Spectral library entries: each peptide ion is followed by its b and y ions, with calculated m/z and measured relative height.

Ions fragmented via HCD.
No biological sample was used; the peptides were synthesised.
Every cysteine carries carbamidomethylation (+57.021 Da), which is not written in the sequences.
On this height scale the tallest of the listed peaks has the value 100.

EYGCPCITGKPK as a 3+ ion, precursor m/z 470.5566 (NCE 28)
x: 147.113 int: 2 annotation: y_1
x: 215.145 int: 2 annotation: y_4^2
x: 244.166 int: 11 annotation: y_2
x: 265.668 int: 2 annotation: y_5^2
x: 402.226 int: 4 annotation: y_7^2
x: 429.282 int: 5 annotation: y_4
x: 450.752 int: 100 annotation: y_8^2
x: 510.165 int: 1 annotation: b_4
x: 530.330 int: 16 annotation: y_5
x: 530.768 int: 7 annotation: y_9^2
x: 559.278 int: 17 annotation: y_10^2
x: 640.810 int: 2 annotation: y_11^2
x: 643.414 int: 11 annotation: y_6
x: 767.249 int: 1 annotation: b_6
x: 803.444 int: 6 annotation: y_7
x: 900.497 int: 12 annotation: y_8

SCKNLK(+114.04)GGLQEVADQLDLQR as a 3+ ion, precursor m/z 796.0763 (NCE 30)
x: 175.119 int: 10 annotation: y_1
x: 248.070 int: 15 annotation: b_2
x: 303.178 int: 6 annotation: y_2
x: 376.165 int: 4 annotation: b_3
x: 416.262 int: 17 annotation: y_3
x: 423.219 int: 1 annotation: b_6^2
x: 444.233 int: 1 annotation: y_7^2
x: 479.751 int: 1 annotation: y_8^2
x: 480.240 int: 3 annotation: b_8^2
x: 490.208 int: 9 annotation: b_4
x: 529.285 int: 2 annotation: y_9^2
x: 531.289 int: 25 annotation: y_4
x: 536.782 int: 6 annotation: b_9^2
x: 600.811 int: 10 annotation: b_10^2
x: 603.292 int: 17 annotation: b_5
x: 644.373 int: 23 annotation: y_5
x: 657.836 int: 5 annotation: y_11^2
x: 665.333 int: 23 annotation: b_11^2
x: 714.867 int: 13 annotation: b_12^2
x: 750.385 int: 5 annotation: b_13^2
x: 772.431 int: 27 annotation: y_6
x: 807.899 int: 3 annotation: b_14^2
x: 845.430 int: 21 annotation: b_6
x: 871.928 int: 2 annotation: b_15^2
x: 887.458 int: 55 annotation: y_7
x: 892.469 int: 5 annotation: y_15^2
x: 902.451 int: 5 annotation: b_7
x: 958.495 int: 100 annotation: y_8
x: 1006.032 int: 2 annotation: y_17^2
x: 1057.564 int: 31 annotation: y_9
x: 1070.079 int: 5 annotation: y_18^2
x: 1072.557 int: 12 annotation: b_9
x: 1186.606 int: 25 annotation: y_10
x: 1200.615 int: 3 annotation: b_10
x: 1314.665 int: 6 annotation: y_11
x: 1329.658 int: 3 annotation: b_11
x: 1428.726 int: 1 annotation: b_12
x: 1541.792 int: 2 annotation: y_14

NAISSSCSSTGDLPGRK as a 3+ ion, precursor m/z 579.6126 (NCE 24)
x: 147.113 int: 2 annotation: y_1
x: 186.087 int: 18 annotation: b_2
x: 299.171 int: 18 annotation: b_3
x: 386.203 int: 2 annotation: b_4
x: 457.288 int: 5 annotation: y_4
x: 589.285 int: 4 annotation: y_11^2
x: 632.801 int: 7 annotation: y_12^2
x: 676.317 int: 16 annotation: y_13^2
x: 719.833 int: 100 annotation: y_14^2
x: 742.421 int: 1 annotation: y_7
x: 776.375 int: 57 annotation: y_15^2
x: 811.894 int: 3 annotation: y_16^2
x: 843.468 int: 1 annotation: y_8

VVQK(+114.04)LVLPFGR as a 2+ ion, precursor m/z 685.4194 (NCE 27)
x: 175.119 int: 3 annotation: y_1
x: 199.144 int: 8 annotation: b_2
x: 232.140 int: 4 annotation: y_2
x: 327.203 int: 10 annotation: b_3
x: 379.209 int: 2 annotation: y_3
x: 476.262 int: 100 annotation: y_4
x: 522.322 int: 7 annotation: y_8^2
x: 569.341 int: 13 annotation: b_4
x: 586.351 int: 40 annotation: y_9^2
x: 589.346 int: 55 annotation: y_5
x: 635.885 int: 11 annotation: y_10^2
x: 682.425 int: 19 annotation: b_5
x: 688.414 int: 44 annotation: y_6
x: 781.493 int: 25 annotation: b_6
x: 801.498 int: 42 annotation: y_7
x: 894.577 int: 40 annotation: b_7
x: 1043.636 int: 27 annotation: y_8
x: 1138.698 int: 2 annotation: b_9
x: 1171.695 int: 13 annotation: y_9

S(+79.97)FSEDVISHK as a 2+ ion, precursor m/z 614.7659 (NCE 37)
x: 147.113 int: 49 annotation: y_1
x: 284.172 int: 74 annotation: y_2
x: 315.074 int: 13 annotation: b_2
x: 371.204 int: 100 annotation: y_3
x: 402.106 int: 3 annotation: b_3
x: 457.733 int: 3 annotation: y_8^2
x: 484.288 int: 45 annotation: y_4
x: 583.356 int: 39 annotation: y_5
x: 698.383 int: 64 annotation: y_6
x: 827.426 int: 31 annotation: y_7
x: 914.458 int: 40 annotation: y_8
x: 1061.526 int: 2 annotation: y_9

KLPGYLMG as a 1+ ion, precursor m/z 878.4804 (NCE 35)
x: 207.080 int: 13 annotation: y_2
x: 242.186 int: 4 annotation: b_2
x: 320.164 int: 8 annotation: y_3
x: 339.239 int: 2 annotation: b_3
x: 396.261 int: 2 annotation: b_4
x: 483.227 int: 2 annotation: y_4
x: 540.249 int: 1 annotation: y_5
x: 559.324 int: 6 annotation: b_5
x: 637.301 int: 100 annotation: y_6
x: 672.408 int: 5 annotation: b_6
x: 750.385 int: 11 annotation: y_7
x: 803.448 int: 4 annotation: b_7